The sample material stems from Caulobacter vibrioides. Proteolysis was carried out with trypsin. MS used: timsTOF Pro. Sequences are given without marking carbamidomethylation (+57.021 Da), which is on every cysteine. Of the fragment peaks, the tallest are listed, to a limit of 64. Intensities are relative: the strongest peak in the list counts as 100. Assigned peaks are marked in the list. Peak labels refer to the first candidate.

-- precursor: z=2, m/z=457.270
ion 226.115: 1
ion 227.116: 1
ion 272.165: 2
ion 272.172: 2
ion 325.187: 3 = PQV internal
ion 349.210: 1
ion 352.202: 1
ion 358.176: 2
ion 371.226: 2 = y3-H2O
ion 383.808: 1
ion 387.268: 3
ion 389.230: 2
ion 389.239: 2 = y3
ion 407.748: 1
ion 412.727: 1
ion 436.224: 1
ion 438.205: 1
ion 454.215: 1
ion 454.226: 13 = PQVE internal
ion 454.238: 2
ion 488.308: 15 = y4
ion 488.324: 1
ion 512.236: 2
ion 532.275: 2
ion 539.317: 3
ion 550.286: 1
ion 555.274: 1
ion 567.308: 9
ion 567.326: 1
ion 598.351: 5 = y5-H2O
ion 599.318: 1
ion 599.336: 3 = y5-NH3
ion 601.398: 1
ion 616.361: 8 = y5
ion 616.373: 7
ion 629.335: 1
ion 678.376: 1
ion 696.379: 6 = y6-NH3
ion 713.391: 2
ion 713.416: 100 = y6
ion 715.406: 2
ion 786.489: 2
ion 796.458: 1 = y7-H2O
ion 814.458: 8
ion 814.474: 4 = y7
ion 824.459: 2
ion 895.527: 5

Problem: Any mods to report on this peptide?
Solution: Negative.

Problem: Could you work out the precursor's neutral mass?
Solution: Computed: 912.525 Da. Method: (m/z − 1.00728) × 2.

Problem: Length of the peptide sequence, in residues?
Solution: 8 residues in total.

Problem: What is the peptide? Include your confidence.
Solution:
1. VTPQVELK - very strong, 99%

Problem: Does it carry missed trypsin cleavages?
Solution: It has none.

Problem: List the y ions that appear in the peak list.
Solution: y3, y4, y5, y6 and y7.

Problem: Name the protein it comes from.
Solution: TonB-dependent receptor (B7Z12_03615, A0A258DCD4), residues 744 to 751; number of other genes with the same peptide: 1.

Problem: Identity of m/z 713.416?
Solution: Ion y6 is the peak at m/z 713.416: the last 6 residues (PQVELK), charge 1+.